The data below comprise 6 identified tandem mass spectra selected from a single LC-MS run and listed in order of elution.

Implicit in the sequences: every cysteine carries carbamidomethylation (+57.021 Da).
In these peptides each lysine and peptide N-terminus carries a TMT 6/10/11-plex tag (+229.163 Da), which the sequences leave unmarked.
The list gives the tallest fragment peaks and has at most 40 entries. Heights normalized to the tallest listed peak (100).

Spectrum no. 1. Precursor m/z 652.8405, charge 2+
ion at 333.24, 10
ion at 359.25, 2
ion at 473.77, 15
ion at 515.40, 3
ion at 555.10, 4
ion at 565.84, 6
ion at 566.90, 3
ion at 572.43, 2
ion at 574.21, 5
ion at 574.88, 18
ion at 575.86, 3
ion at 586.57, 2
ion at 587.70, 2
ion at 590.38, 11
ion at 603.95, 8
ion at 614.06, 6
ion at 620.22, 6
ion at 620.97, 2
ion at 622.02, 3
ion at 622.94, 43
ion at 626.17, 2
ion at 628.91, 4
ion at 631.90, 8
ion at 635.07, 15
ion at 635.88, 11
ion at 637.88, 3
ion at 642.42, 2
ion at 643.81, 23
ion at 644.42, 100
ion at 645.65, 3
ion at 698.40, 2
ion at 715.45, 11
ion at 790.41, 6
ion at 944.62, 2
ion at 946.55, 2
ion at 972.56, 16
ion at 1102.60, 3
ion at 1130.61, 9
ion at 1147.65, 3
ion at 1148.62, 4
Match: ERAEQESAR, very high, 99%
Mass error: -1.4 ppm
Fragment annotation:
ion at 333.24, 10 <y3+>
ion at 359.25, 2 <b1+>
ion at 473.77, 15 <y8++>
ion at 515.40, 3 <b2+>
ion at 555.10, 4 <?>
ion at 565.84, 6 <b8++>
ion at 566.90, 3 <?>
ion at 572.43, 2 <y5-H2O+>
ion at 574.21, 5 <?>
ion at 574.88, 18 <?>
ion at 575.86, 3 <?>
ion at 586.57, 2 <?>
ion at 587.70, 2 <?>
ion at 590.38, 11 <y5+>
ion at 603.95, 8 <?>
ion at 614.06, 6 <?>
ion at 620.22, 6 <?>
ion at 620.97, 2 <?>
ion at 622.02, 3 <?>
ion at 622.94, 43 <?>
ion at 626.17, 2 <?>
ion at 628.91, 4 <?>
ion at 631.90, 8 <?>
ion at 635.07, 15 <?>
ion at 635.88, 11 <?>
ion at 637.88, 3 <?>
ion at 642.42, 2 <?>
ion at 643.81, 23 <p-H2O++>
ion at 644.42, 100 <?>
ion at 645.65, 3 <?>
ion at 698.40, 2 <b4-NH3+>
ion at 715.45, 11 <b4+>
ion at 790.41, 6 <y7+>
ion at 944.62, 2 <a6+>
ion at 946.55, 2 <y8+>
ion at 972.56, 16 <b6+>
ion at 1102.60, 3 <a8+>
ion at 1130.61, 9 <b8+>
ion at 1147.65, 3 <?>
ion at 1148.62, 4 <?>

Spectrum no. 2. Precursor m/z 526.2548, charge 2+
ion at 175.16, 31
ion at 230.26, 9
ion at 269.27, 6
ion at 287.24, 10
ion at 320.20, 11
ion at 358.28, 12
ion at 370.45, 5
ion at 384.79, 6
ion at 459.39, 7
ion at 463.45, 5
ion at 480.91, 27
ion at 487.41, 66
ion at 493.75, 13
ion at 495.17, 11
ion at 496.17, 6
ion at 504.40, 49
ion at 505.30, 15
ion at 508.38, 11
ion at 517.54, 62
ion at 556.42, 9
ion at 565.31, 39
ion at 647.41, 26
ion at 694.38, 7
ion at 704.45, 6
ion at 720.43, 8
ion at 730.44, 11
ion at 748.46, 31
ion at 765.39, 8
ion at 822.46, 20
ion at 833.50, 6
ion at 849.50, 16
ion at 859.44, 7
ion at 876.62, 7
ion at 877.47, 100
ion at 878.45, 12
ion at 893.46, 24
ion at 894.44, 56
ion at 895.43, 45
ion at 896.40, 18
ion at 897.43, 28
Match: GAECTER, very high, 99%
Mass error: -1.6 ppm
Fragment annotation:
ion at 175.16, 31 <y1+>
ion at 230.26, 9 <?>
ion at 269.27, 6 <?>
ion at 287.24, 10 <b1+>
ion at 320.20, 11 <?>
ion at 358.28, 12 <b2+>
ion at 370.45, 5 <?>
ion at 384.79, 6 <?>
ion at 459.39, 7 <a3+>
ion at 463.45, 5 <?>
ion at 480.91, 27 <?>
ion at 487.41, 66 <b3+>
ion at 493.75, 13 <?>
ion at 495.17, 11 <?>
ion at 496.17, 6 <?>
ion at 504.40, 49 <?>
ion at 505.30, 15 <?>
ion at 508.38, 11 <?>
ion at 517.54, 62 <p-H2O++>
ion at 556.42, 9 <?>
ion at 565.31, 39 <y4+>
ion at 647.41, 26 <b4+>
ion at 694.38, 7 <y5+>
ion at 704.45, 6 <?>
ion at 720.43, 8 <a5+>
ion at 730.44, 11 <b5-H2O+>
ion at 748.46, 31 <b5+>
ion at 765.39, 8 <y6+>
ion at 822.46, 20 <?>
ion at 833.50, 6 <?>
ion at 849.50, 16 <a6+>
ion at 859.44, 7 <b6-H2O+>
ion at 876.62, 7 <?>
ion at 877.47, 100 <b6+>
ion at 878.45, 12 <b6+ isotope>
ion at 893.46, 24 <?>
ion at 894.44, 56 <?>
ion at 895.43, 45 <?>
ion at 896.40, 18 <?>
ion at 897.43, 28 <?>

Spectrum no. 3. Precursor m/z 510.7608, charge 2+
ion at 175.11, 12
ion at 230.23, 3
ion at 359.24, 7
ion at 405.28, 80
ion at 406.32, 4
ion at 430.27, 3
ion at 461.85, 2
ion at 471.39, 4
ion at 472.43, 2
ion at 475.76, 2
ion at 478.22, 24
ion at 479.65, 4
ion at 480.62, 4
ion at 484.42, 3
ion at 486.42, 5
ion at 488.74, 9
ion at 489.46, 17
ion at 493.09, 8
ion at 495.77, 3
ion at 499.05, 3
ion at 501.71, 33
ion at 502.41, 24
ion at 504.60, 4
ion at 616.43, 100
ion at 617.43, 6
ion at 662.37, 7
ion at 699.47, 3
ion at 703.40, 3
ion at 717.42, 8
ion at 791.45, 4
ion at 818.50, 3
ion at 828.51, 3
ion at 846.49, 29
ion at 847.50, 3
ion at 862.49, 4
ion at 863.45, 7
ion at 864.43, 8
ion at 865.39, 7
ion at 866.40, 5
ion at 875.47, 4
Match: EAADTER, very high, 99%
Mass error: -1.6 ppm
Fragment annotation:
ion at 175.11, 12 <y1+>
ion at 230.23, 3 <?>
ion at 359.24, 7 <b1+>
ion at 405.28, 80 <y3+>
ion at 406.32, 4 <y3+ isotope>
ion at 430.27, 3 <b2+>
ion at 461.85, 2 <?>
ion at 471.39, 4 <?>
ion at 472.43, 2 <?>
ion at 475.76, 2 <?>
ion at 478.22, 24 <?>
ion at 479.65, 4 <?>
ion at 480.62, 4 <?>
ion at 484.42, 3 <?>
ion at 486.42, 5 <?>
ion at 488.74, 9 <?>
ion at 489.46, 17 <?>
ion at 493.09, 8 <?>
ion at 495.77, 3 <?>
ion at 499.05, 3 <?>
ion at 501.71, 33 <p-H2O++>
ion at 502.41, 24 <?>
ion at 504.60, 4 <?>
ion at 616.43, 100 <b4+>
ion at 617.43, 6 <b4+ isotope>
ion at 662.37, 7 <y6+>
ion at 699.47, 3 <b5-H2O+>
ion at 703.40, 3 <?>
ion at 717.42, 8 <b5+>
ion at 791.45, 4 <?>
ion at 818.50, 3 <a6+>
ion at 828.51, 3 <b6-H2O+>
ion at 846.49, 29 <b6+>
ion at 847.50, 3 <b6+ isotope>
ion at 862.49, 4 <?>
ion at 863.45, 7 <?>
ion at 864.43, 8 <?>
ion at 865.39, 7 <?>
ion at 866.40, 5 <?>
ion at 875.47, 4 <?>

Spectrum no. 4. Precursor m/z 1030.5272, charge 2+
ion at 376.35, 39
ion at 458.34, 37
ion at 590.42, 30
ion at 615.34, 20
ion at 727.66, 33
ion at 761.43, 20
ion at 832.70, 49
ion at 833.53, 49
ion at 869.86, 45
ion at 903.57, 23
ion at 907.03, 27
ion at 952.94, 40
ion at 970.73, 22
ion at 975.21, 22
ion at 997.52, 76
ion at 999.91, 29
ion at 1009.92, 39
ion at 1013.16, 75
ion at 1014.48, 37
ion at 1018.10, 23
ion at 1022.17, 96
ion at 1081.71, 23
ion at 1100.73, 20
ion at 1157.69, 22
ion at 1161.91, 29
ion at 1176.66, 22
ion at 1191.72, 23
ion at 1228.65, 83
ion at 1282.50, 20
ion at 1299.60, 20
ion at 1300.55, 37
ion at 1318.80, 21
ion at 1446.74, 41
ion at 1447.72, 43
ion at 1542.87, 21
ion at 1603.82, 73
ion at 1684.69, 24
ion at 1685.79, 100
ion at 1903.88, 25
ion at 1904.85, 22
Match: IDGVFAACQSGSFDK, very high, 99%
Mass error: -2.5 ppm
Fragment annotation:
ion at 376.35, 39 <y1+>
ion at 458.34, 37 <b2+>
ion at 590.42, 30 <?>
ion at 615.34, 20 <?>
ion at 727.66, 33 <?>
ion at 761.43, 20 <b5+>
ion at 832.70, 49 <b6+>
ion at 833.53, 49 <?>
ion at 869.86, 45 <?>
ion at 903.57, 23 <b7+>
ion at 907.03, 27 <?>
ion at 952.94, 40 <?>
ion at 970.73, 22 <?>
ion at 975.21, 22 <?>
ion at 997.52, 76 <y7+>
ion at 999.91, 29 <?>
ion at 1009.92, 39 <?>
ion at 1013.16, 75 <?>
ion at 1014.48, 37 <?>
ion at 1018.10, 23 <?>
ion at 1022.17, 96 <?>
ion at 1081.71, 23 <?>
ion at 1100.73, 20 <?>
ion at 1157.69, 22 <y8+>
ion at 1161.91, 29 <?>
ion at 1176.66, 22 <?>
ion at 1191.72, 23 <b9+>
ion at 1228.65, 83 <y9+>
ion at 1282.50, 20 <?>
ion at 1299.60, 20 <y10+>
ion at 1300.55, 37 <?>
ion at 1318.80, 21 <b11-NH3+>
ion at 1446.74, 41 <y11+>
ion at 1447.72, 43 <y11+ isotope>
ion at 1542.87, 21 <?>
ion at 1603.82, 73 <?>
ion at 1684.69, 24 <?>
ion at 1685.79, 100 <?>
ion at 1903.88, 25 <?>
ion at 1904.85, 22 <?>

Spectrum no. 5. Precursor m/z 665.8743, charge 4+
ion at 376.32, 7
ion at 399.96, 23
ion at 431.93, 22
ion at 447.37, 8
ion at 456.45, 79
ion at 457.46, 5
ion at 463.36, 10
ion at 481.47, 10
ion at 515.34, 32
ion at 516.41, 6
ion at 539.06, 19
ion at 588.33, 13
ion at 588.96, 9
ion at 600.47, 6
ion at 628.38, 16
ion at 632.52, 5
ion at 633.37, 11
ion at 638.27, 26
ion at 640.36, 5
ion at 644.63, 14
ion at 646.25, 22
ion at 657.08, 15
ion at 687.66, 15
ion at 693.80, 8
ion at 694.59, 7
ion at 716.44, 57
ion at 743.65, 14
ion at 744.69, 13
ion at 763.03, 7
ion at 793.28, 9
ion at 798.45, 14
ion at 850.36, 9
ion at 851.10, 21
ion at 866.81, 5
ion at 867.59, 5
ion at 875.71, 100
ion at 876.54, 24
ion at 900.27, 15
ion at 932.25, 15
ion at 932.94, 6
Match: GLDIPHVDVVVNFDIPTHSK, very high, 99%
Mass error: -2.2 ppm
Fragment annotation:
ion at 376.32, 7 <y1+>
ion at 399.96, 23 <y5++>
ion at 431.93, 22 <b6++>
ion at 447.37, 8 <?>
ion at 456.45, 79 <y6++>
ion at 457.46, 5 <?>
ion at 463.36, 10 <y2+>
ion at 481.47, 10 <b7++>
ion at 515.34, 32 <b3+>
ion at 516.41, 6 <b3+ isotope>
ion at 539.06, 19 <b8++>
ion at 588.33, 13 <b9++>
ion at 588.96, 9 <?>
ion at 600.47, 6 <?>
ion at 628.38, 16 <b4+>
ion at 632.52, 5 <?>
ion at 633.37, 11 <?>
ion at 638.27, 26 <b10++>
ion at 640.36, 5 <?>
ion at 644.63, 14 <y9++>
ion at 646.25, 22 <y15+++>
ion at 657.08, 15 <?>
ion at 687.66, 15 <b11++>
ion at 693.80, 8 <y10++>
ion at 694.59, 7 <?>
ion at 716.44, 57 <y17+++>
ion at 743.65, 14 <y11++>
ion at 744.69, 13 <?>
ion at 763.03, 7 <?>
ion at 793.28, 9 <y12++>
ion at 798.45, 14 <y5+>
ion at 850.36, 9 <y13++>
ion at 851.10, 21 <?>
ion at 866.81, 5 <?>
ion at 867.59, 5 <?>
ion at 875.71, 100 <b14++>
ion at 876.54, 24 <?>
ion at 900.27, 15 <y14++>
ion at 932.25, 15 <b15++>
ion at 932.94, 6 <?>

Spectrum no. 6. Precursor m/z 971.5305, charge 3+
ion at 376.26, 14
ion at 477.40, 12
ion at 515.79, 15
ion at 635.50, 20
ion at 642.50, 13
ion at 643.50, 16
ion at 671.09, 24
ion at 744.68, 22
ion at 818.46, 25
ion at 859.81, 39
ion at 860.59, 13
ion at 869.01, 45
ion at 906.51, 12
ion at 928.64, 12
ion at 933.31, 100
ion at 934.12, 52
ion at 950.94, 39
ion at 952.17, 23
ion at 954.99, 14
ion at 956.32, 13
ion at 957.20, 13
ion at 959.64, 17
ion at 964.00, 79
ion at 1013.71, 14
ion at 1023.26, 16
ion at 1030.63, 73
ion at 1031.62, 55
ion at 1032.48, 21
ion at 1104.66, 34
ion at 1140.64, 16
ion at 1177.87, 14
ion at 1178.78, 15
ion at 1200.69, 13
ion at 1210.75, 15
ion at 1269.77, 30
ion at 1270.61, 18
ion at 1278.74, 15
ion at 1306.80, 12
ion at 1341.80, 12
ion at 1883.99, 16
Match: ALDLPSSGEGLAFFTFPNIASATK, high, 90%
Mass error: -1.4 ppm
Fragment annotation:
ion at 376.26, 14 <y1+>
ion at 477.40, 12 <y2+>
ion at 515.79, 15 <y8++>
ion at 635.50, 20 <y4+>
ion at 642.50, 13 <b4+>
ion at 643.50, 16 <?>
ion at 671.09, 24 <b12++>
ion at 744.68, 22 <b13++>
ion at 818.46, 25 <?>
ion at 859.81, 39 <b15-H2O++>
ion at 860.59, 13 <?>
ion at 869.01, 45 <?>
ion at 906.51, 12 <?>
ion at 928.64, 12 <?>
ion at 933.31, 100 <y7+ or b16-H2O++>
ion at 934.12, 52 <?>
ion at 950.94, 39 <?>
ion at 952.17, 23 <?>
ion at 954.99, 14 <?>
ion at 956.32, 13 <?>
ion at 957.20, 13 <?>
ion at 959.64, 17 <?>
ion at 964.00, 79 <?>
ion at 1013.71, 14 <y8-NH3+>
ion at 1023.26, 16 <?>
ion at 1030.63, 73 <y8+>
ion at 1031.62, 55 <y8+ isotope>
ion at 1032.48, 21 <?>
ion at 1104.66, 34 <?>
ion at 1140.64, 16 <?>
ion at 1177.87, 14 <y9+>
ion at 1178.78, 15 <?>
ion at 1200.69, 13 <?>
ion at 1210.75, 15 <?>
ion at 1269.77, 30 <b11+>
ion at 1270.61, 18 <b11+ isotope>
ion at 1278.74, 15 <y10+>
ion at 1306.80, 12 <y23++>
ion at 1341.80, 12 <?>
ion at 1883.99, 16 <?>

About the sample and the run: Sample origin: Homo sapiens. The enzyme used for digestion was trypsin. Instrument = Orbitrap Fusion Lumos; fragmentation = CID. Low-resolution MS/MS; allow 0.5 m/z on fragment masses.